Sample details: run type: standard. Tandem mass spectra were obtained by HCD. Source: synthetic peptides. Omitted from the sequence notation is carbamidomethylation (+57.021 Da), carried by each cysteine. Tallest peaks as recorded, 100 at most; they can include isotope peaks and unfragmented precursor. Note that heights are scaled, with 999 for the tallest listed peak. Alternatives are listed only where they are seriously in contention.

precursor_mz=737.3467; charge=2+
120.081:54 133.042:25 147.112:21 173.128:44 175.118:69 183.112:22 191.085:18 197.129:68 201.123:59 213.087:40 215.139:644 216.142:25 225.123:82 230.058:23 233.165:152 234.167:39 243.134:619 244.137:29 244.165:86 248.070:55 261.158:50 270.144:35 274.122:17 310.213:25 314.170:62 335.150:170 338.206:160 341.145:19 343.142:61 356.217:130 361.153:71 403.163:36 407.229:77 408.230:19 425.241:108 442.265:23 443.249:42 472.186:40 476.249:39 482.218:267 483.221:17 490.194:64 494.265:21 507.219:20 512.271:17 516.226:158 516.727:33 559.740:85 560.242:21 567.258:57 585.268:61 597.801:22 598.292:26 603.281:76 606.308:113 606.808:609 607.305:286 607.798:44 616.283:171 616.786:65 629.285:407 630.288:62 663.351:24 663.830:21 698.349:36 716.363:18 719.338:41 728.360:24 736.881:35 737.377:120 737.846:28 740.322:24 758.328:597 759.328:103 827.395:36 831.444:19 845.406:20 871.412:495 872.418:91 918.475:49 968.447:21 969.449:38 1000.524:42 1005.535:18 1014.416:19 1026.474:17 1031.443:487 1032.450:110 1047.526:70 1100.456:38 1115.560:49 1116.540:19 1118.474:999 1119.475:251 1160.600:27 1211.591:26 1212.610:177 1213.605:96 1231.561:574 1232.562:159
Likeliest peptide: EILSCLEFFCR
Certainty: 99%
Modified residues: only the fixed ones
Formula: C65H100N16O19S2
Mass error: -0.2 ppm
Share of listed intensity explained: 73%
Bonds covered: 9 of 10
Fragment assignments: 120.081 (imm. F), 133.042 (imm. C(cam)), 173.128 (int. LS-CO), 175.118 (y1), 183.112 (int. LS-H2O), 201.123 (int. LS), 215.139 (a2), 216.142 (a2 13C), 225.123 (b2-H2O), 230.058 (int. SC-H2O), 243.134 (b2), 244.137 (b2 13C), 248.070 (int. SC), 274.122 (int. CL), 335.150 (y2), 338.206 (b3-H2O), 343.142 (int. LSC-H2O), 356.217 (b3), 361.153 (int. LSC), 403.163 (int. CLE), 425.241 (b4-H2O), 443.249 (b4), 482.218 (y3), 483.221 (y3 13C), 490.194 (int. SCLE), 507.219 (y7-H2O++), 516.226 (y7++), 516.727 (y7++ 13C), 559.740 (y8++), 560.242 (y8++ 13C), 585.268 (b5-H2O), 603.281 (b5), 616.283 (y9++), 616.786 (y9++ 13C), 629.285 (y4), 630.288 (y4 13C), 698.349 (b6-H2O), 716.363 (b6), 740.322 (y5-H2O), 758.328 (y5), 759.328 (y5 13C), 827.395 (b7-H2O), 845.406 (b7), 871.412 (y6), 872.418 (y6 13C), 1014.416 (y7-NH3), 1031.443 (y7), 1032.450 (y7 13C), 1100.456 (y8-H2O), 1118.474 (y8), 1119.475 (y8 13C), 1231.561 (y9), 1232.562 (y9 13C)